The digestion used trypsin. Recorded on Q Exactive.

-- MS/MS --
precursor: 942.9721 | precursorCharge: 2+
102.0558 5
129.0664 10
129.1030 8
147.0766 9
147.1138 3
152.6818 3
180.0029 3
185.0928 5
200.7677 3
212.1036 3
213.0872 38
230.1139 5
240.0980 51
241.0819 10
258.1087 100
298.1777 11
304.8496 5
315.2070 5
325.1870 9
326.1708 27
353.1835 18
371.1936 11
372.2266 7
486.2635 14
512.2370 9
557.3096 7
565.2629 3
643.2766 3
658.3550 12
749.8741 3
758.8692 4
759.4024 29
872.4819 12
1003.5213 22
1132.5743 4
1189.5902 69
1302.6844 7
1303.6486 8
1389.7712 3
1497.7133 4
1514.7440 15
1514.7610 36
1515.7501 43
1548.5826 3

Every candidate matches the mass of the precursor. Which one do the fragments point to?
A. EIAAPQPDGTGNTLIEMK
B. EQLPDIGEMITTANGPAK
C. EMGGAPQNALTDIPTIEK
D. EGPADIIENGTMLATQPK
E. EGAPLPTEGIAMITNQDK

Option B, EQLPDIGEMITTANGPAK. The counts of b and y ions that match are 1 for A, 15 for B, 1 for C, 4 for D and 2 for E.

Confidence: 99%
Assigned peaks:
102.0558	a1
129.1030	y1-H2O
147.1138	y1
185.0928	int. PD-CO
213.0872	int. PD
230.1139	a2
240.0980	b2-H2O
241.0819	b2-NH3
258.1087	b2
298.1777	y3-NH3
315.2070	y3
326.1708	int. LPD
353.1835	b3-H2O
371.1936	b3
372.2266	y4
486.2635	y5
512.2370	int. PDIGE
557.3096	y6
565.2629	b5-H2O
643.2766	int. PDIGEM
658.3550	y7
759.4024	y8
872.4819	y9
1003.5213	y10
1132.5743	y11
1189.5902	y12
1302.6844	y13
1497.7133	y15-NH3
1514.7440	y15